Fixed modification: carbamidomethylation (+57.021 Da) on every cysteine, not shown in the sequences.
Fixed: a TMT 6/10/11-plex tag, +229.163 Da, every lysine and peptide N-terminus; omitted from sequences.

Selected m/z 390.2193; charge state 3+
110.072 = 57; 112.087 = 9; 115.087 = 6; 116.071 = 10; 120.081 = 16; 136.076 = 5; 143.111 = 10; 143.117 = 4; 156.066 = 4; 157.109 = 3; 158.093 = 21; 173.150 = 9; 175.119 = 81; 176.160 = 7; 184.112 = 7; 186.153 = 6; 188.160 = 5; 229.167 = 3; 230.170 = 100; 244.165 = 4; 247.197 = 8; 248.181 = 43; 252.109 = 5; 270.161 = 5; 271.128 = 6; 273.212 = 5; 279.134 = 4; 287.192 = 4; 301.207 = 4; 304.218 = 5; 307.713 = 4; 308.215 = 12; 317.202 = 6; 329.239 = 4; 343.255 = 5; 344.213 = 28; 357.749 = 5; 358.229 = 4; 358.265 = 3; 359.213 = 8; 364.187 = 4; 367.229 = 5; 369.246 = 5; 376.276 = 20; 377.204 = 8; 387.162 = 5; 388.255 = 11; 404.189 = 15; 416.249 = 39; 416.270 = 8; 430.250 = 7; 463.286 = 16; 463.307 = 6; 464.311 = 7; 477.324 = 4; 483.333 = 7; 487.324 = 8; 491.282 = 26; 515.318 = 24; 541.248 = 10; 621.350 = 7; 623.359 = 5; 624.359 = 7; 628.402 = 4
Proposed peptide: WVLHNDR (prob. 95%)
Monoisotopic mass: 1167.6352 Da | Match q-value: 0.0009 | Measured neutral mass: 1167.636 Da | Residues the ladder does not order: N5-D6
Peaks accounted for: 175.119 is y_1+; 404.189 is y_3+; 541.248 is y_4+; 271.128 is y_4++; 377.204 is y_6++; 416.249 is b_1+; 515.318 is b_2+; 628.402 is b_3+; 157.109 is y_1-H2O+; 158.093 is y_1-NH3+; 387.162 is y_3-NH3+; 388.255 is a_1+; 487.324 is a_2+; 110.072 is H immonium; 112.087 is R-NH3 immonium; 230.170 is intact tag

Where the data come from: Source species: Emiliania huxleyi. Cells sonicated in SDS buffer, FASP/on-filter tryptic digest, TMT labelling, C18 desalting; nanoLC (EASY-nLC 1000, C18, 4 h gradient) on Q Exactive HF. Digestion of the proteins employed trypsin. Peptides were fragmented with HCD and the spectra were recorded on Q Exactive HF.